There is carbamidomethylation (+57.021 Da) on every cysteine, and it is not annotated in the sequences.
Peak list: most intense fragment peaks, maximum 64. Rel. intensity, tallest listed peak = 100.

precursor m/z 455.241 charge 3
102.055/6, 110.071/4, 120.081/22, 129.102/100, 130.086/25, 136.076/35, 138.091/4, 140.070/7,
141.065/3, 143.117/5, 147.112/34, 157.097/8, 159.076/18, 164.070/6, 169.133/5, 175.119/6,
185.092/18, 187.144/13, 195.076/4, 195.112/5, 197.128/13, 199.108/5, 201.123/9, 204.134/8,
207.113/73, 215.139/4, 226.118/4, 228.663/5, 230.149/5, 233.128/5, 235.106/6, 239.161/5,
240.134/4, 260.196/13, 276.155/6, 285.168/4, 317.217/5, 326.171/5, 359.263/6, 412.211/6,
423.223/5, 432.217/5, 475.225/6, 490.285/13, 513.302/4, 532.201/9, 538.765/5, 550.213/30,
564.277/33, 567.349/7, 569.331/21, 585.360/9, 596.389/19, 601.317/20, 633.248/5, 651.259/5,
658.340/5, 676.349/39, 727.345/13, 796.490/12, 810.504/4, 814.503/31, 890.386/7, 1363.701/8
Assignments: 147.112 (y1) | 260.196 (y2) | 359.263 (y3) | 228.663 (y4++) | 585.360 (y5) | 814.503 (y7) | 550.213 (b4) | 651.259 (b5) | 129.102 (y1-H2O) | 130.086 (y1-NH3) | 567.349 (y5-H2O) | 796.490 (y7-H2O) | 532.201 (b4-H2O) | 633.248 (b5-H2O) | 890.386 (b7-H2O) | 164.070 (a1) | 1363.701 (parent) | 326.171 (internal EPV) | 102.055 (imm. E) | 136.076 (imm. Y)
Potential peptides: {"(+27.99)-YDKDTKEPVIK": "85%"}
Elemental formula: C61H98N14O21; Protein's organism: Flavobacterium johnsoniae; Neutral mass: 1362.701 Da; Order not shown by the fragments: Y1-D4

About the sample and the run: This one is from Flavobacterium johnsoniae. Recorded for this sample: strain: CJ1827 (streptomycin-resistant derivative of ATCC 17061); material: cell lysate; medium: Casitone Yeast Extract (CYE); extract: anti-GFP co-immunoprecipitation after DSSO cross-linking. For digestion, trypsin was used. The measurements were made on Q Exactive Plus. The peak lists were processed by MaxQuant, which moves fragments of known charge to their 1+ m/z.